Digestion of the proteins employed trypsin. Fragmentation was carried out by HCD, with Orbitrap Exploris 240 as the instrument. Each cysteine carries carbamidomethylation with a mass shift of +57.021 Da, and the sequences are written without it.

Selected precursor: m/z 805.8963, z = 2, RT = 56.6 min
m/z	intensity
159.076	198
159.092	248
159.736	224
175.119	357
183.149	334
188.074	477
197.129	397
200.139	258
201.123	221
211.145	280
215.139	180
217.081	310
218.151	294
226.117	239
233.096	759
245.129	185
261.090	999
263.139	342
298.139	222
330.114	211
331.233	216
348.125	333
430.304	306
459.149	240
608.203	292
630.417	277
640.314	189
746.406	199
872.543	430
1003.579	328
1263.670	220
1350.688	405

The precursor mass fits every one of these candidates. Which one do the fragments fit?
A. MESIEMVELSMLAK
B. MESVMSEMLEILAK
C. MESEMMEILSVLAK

MESEMMEILSVLAK, labeled C. The counts of b and y ions that match are 6 for A, 6 for B and 11 for C.

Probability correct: 99%
Marked peaks: y2-H2O+ (200.139), y2-NH3+ (201.123), int(ES) (217.081), y2+ (218.151), a2+ (233.096), b2+ (261.090), b3-H2O+ (330.114), y3+ (331.233), b3+ (348.125), y4+ (430.304), b4-H2O+ (459.149), b5+ (608.203), y6+ (630.417), y8+ (872.543), y9+ (1003.579), y11+ (1263.670), y12+ (1350.688)